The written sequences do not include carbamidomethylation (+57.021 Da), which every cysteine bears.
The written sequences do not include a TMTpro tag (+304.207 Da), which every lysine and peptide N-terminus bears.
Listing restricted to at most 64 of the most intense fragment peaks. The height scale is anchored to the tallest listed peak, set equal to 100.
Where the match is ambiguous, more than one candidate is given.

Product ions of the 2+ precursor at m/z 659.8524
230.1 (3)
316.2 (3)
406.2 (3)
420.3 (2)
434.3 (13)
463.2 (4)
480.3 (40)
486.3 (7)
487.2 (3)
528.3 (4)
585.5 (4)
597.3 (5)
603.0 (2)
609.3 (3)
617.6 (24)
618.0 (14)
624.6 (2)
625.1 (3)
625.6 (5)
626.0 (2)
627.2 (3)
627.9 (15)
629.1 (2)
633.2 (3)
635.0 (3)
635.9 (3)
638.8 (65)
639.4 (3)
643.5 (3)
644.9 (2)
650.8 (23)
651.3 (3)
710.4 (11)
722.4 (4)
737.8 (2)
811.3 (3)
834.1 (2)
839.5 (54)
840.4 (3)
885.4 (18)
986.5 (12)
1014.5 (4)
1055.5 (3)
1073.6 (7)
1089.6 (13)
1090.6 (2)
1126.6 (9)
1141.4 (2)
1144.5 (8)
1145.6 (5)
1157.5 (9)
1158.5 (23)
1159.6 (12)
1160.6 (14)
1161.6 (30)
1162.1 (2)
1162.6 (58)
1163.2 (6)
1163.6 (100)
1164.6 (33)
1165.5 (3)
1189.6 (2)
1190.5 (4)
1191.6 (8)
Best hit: EYLEFSAR (confidence 99%)
Chemical formula: C54[13C]7H92N12[15N]2O18
Monoisotopic mass: 1317.6890 Da
Precursor mass error: +1.0 ppm
Share of listed intensity explained: 31%
Cleavages seen: 7 of 7
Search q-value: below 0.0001
Protein: 2',3'-cyclic-nucleotide 2'-phosphodiesterase (KY5_1974, A0A291Q5V7)
Organism: Streptomyces formicae
Measured neutral mass: 1317.690 Da
Residues the ladder does not order: none
Assigned peaks: b(4) (839.5), y(4) (480.3), precursor-H2O++ (650.8), y(7) (885.4), b(1) (434.3), b(5) (986.5), b(3) (710.4), b(7)-H2O (1126.6), b(7) (1144.5), b(6) (1073.6), b(2) (597.3), b(7) isotope (1145.6), y(4)-NH3 (463.2), y(6) (722.4), b(6)-H2O (1055.5), b(4) isotope (840.4), y(3)-NH3 (316.2), y(5) (609.3), a(1) (406.2)

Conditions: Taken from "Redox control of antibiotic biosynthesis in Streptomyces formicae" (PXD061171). Biological source: Streptomyces formicae. Sample conditions: material: whole-cell biomass; medium: SFM agar; time: 5 days growth. Protease used: trypsin. Instrument and fragmentation method: Orbitrap Eclipse, CID. Fragments were measured at unit resolution, so match them within 0.5 m/z.